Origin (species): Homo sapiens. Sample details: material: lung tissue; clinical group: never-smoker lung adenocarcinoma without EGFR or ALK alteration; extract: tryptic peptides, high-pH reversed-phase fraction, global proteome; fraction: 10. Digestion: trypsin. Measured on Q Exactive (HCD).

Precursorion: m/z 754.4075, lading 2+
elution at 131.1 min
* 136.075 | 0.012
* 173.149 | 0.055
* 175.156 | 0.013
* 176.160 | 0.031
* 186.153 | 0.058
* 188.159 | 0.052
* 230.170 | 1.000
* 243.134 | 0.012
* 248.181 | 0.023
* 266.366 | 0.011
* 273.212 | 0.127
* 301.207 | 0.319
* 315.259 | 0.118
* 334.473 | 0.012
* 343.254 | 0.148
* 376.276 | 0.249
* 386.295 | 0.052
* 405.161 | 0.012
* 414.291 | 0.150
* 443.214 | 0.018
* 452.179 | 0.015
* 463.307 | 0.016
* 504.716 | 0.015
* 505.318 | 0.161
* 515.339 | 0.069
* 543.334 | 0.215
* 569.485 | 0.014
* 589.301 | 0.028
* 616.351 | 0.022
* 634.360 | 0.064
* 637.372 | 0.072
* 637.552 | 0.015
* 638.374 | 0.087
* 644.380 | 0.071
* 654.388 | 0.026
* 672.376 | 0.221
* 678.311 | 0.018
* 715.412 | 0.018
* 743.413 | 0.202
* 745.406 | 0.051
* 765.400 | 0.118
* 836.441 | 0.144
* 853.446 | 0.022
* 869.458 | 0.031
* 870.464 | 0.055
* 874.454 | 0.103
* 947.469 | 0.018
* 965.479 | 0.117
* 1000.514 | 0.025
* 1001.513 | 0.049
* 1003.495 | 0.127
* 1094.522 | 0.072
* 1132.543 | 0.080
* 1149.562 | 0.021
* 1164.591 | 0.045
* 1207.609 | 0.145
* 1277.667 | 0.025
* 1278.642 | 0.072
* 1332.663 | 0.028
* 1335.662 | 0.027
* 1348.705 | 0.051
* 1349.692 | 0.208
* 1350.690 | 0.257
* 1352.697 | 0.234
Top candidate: (tmt)-ALEEAMEQ(deam)K(tmt)
Assignment confidence: 99%
Other possibilities: nothing close
Molecular formula: C59[13C]8H112N12[15N]2O22S; Calculated mass: 1506.8005 Da; Precursor error: -0.1 ppm; Explained intensity: 66%; Backbone bonds with an ion: 8 of 8; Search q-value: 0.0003; Order not shown by the fragments: none
What each peak is: 376.276 is y1 +K(tmt), 505.318 is y2 +Q(deam), 634.360 is y3 +E, 765.400 is y4 +M, 836.441 is y5 +A, 965.479 is y6 +E, 1094.522 is y7 +E, 1207.609 is y8 +L, 301.207 is b1 +(tmt)-A, 414.291 is b2 +L, 543.334 is b3 +E, 672.376 is b4 +E, 743.413 is b5 +A, 874.454 is b6 +M, 1003.495 is b7 +E, 1132.543 is b8 +Q(deam), 616.351 is y3-H2O, 947.469 is y6-H2O, 273.212 is a1, 386.295 is a2, 515.339 is a3, 644.380 is a4, 745.406 is parent-H2O++, 243.134 is internal LE, 443.214 is internal LEEA, 230.170 is tag ion